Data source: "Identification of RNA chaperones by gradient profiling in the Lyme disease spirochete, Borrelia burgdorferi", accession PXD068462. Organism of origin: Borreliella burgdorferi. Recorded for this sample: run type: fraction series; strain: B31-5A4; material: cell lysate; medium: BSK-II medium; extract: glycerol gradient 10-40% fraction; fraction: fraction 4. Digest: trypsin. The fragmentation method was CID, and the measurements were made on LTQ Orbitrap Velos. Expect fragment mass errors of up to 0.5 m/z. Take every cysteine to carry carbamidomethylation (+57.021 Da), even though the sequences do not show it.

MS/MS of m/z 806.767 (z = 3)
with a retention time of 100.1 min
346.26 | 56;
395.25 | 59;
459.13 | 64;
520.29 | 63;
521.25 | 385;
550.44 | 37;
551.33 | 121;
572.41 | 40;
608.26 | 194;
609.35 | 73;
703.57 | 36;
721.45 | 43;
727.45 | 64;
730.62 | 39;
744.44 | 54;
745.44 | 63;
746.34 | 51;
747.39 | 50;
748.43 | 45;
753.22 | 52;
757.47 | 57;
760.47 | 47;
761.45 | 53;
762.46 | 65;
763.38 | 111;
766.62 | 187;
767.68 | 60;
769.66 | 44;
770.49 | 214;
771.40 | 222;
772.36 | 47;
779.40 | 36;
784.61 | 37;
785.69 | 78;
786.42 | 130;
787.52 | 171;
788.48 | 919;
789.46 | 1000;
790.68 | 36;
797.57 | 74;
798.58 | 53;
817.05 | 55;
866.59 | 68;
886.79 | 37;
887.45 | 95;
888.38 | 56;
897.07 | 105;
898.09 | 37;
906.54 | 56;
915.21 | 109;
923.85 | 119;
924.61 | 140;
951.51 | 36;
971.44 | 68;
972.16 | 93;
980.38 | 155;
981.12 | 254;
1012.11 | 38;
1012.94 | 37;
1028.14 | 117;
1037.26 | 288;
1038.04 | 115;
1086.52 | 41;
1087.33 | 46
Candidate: DMVLLDVTPLSLGIETLGGVM(ox)TK (secure)
Mods: oxidation on M21 | Formula: C106H184N24O35S2 | Matched intensity: 29% | Backbone bonds with an ion: 11 of 22 | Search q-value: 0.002 | Protein: Chaperone protein DnaK (dnaK, P0C922) | Position in protein: 383-405 | Protein's organism: Borreliella burgdorferi
Peak annotations:
395.25	y3
551.33	y5
608.26	y6
721.45	y7
951.51	y9
766.62	y15++
817.05	y16++
866.59	y17++
923.85	y18++
980.38	y19++
1037.26	y20++
346.26	b3
459.13	b4
572.41	b5
786.42	b7
887.45	b8
915.21	y18-H2O++
1028.14	y20-H2O++
897.07	b17-H2O++
609.35	y6 iso1
888.38	b8 iso1